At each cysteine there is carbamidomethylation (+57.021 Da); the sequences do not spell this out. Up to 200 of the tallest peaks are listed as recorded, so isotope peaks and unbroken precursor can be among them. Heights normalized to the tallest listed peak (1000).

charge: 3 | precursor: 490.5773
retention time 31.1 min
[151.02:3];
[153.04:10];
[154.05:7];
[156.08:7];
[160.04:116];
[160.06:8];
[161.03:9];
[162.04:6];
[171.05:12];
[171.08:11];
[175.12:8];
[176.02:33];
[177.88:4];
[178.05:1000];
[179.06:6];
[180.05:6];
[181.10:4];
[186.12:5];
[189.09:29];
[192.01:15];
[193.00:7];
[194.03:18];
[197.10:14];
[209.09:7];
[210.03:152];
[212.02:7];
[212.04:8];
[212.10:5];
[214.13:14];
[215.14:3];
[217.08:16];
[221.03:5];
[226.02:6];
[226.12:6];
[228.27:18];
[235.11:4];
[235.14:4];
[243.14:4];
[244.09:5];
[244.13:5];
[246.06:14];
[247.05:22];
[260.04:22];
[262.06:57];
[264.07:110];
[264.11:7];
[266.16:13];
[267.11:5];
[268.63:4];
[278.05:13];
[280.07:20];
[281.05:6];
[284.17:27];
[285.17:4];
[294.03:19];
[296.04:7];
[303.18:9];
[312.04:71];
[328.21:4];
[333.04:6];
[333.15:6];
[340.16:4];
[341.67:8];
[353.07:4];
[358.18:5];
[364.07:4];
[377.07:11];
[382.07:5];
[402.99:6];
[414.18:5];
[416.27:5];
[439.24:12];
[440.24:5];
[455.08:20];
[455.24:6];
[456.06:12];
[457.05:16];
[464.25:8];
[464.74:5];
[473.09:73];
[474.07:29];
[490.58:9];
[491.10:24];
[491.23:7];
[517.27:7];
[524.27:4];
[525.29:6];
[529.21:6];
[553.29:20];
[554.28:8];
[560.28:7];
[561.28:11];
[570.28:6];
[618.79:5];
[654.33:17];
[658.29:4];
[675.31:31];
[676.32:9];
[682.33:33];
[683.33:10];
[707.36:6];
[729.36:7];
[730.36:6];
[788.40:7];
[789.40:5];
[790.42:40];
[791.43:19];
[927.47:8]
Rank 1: GRPQNEIDFEHK - very likely
PTMs: none | Formula: C63H96N20O21 | Mass error: +2.8 ppm | Explained intensity: 10% | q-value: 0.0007 | Measured neutral mass: 1468.710 Da | Stretches of unproven order: G1-R2, P3-Q4, F9-E10, H11-K12
Assigned peaks:
  682.33 b6
  675.31 y5
  284.17 y2
  553.29 b5
  654.33 a6
  214.13 b2
  197.10 b2-NH3
  266.16 y2-H2O
  439.24 b4
  683.33 b6 iso1
  676.32 y5 iso1
  490.58 prec^3
  341.67 b6^2
  788.40 y6
  560.28 y4
  525.29 a5
  333.15 b6-NH3^2
  440.24 b4 iso1
  789.40 y6 iso1
  268.63 b5-NH3^2
  658.29 y5-NH3
  285.17 y2 iso1

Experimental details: The sample derives from Temnothorax nylanderi. The peptides result from digestion with trypsin. Mass spectrometer: Q Exactive HF. Fragmentation method: HCD.